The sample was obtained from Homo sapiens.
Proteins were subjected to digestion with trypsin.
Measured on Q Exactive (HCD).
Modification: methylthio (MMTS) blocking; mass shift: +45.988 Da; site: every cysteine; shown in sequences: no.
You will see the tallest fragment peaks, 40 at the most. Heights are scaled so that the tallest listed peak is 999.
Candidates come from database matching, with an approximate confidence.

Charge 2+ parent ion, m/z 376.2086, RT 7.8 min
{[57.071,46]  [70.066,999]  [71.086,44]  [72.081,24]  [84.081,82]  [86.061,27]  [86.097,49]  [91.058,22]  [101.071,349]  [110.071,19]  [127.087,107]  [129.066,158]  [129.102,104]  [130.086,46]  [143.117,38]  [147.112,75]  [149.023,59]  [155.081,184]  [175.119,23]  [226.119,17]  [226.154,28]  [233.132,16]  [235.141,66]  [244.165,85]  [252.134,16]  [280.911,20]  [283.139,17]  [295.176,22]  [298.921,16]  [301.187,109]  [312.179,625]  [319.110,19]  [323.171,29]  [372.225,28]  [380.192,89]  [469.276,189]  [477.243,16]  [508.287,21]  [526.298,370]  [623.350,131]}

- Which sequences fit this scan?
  {"GPAGPPGKA": 0.98}

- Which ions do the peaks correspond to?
  70.066 [imm. P]; 84.081 [imm. K-NH3]; 101.071 [internal AG-CO]; 127.087 [a2]; 129.066 [internal AG]; 155.081 [b2]; 226.119 [b3]; 235.141 [y5++]; 252.134 [internal GPP]; 283.139 [b4]; 323.171 [b8-NH3++]; 372.225 [y4]; 380.192 [b5]; 469.276 [y5]; 477.243 [b6]; 526.298 [y6]

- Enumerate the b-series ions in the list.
  b2, b3, b4, b5 and b6.

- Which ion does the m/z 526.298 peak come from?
  The m/z 526.298 peak is y6, meaning the last 6 residues (GPPGKA), charge 1+.

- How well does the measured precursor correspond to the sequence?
  Calculation gives m/z 376.2085, hence an error of +0.3 ppm.